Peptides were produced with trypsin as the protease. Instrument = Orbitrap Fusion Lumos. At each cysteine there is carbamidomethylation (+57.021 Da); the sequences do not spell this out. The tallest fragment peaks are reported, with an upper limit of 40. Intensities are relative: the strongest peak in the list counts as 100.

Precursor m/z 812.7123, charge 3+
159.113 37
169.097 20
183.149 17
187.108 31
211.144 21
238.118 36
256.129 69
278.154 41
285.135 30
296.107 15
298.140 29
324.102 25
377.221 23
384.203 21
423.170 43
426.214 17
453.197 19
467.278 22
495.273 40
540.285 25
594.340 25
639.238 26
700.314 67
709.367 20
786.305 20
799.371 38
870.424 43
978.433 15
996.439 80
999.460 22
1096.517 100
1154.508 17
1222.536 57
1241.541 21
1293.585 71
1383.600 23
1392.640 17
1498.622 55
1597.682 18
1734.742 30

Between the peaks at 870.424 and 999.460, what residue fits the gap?
The interval measures 129.036 and matches glutamate (E), residue mass 129.043.

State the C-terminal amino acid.
Lysine, written K.

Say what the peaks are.
- a2, 159.113
- b2-H2O, 169.097
- internal PI-CO, 183.149
- b2, 187.108
- internal PI, 211.144
- b3-H2O, 256.129
- y2, 278.154
- internal FH, 285.135
- internal CY-CO, 296.107
- internal PEA, 298.140
- internal CY, 324.102
- y3, 377.221
- internal FHV, 384.203
- internal VCY, 423.170
- internal PIFH, 495.273
- y4, 540.285
- internal PIFHV, 594.340
- y5, 700.314
- internal PIFHVN[Deamidated], 709.367
- y7, 870.424
- y8, 999.460
- y9, 1096.517
- y12, 1383.600
- y13, 1498.622
- y14, 1597.682
- y15, 1734.742

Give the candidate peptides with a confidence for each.
VSSAPIFHVN[Deamidated]GDDPEAVCYVMK
Chance of being right: 0.98

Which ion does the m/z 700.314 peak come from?
The ion y5 accounts for m/z 700.314: the last 5 residues (CYVMK), charge 1+.

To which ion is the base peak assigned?
Identity of m/z 1096.517: y9 - the last 9 residues (PEAVCYVMK), charge 1+.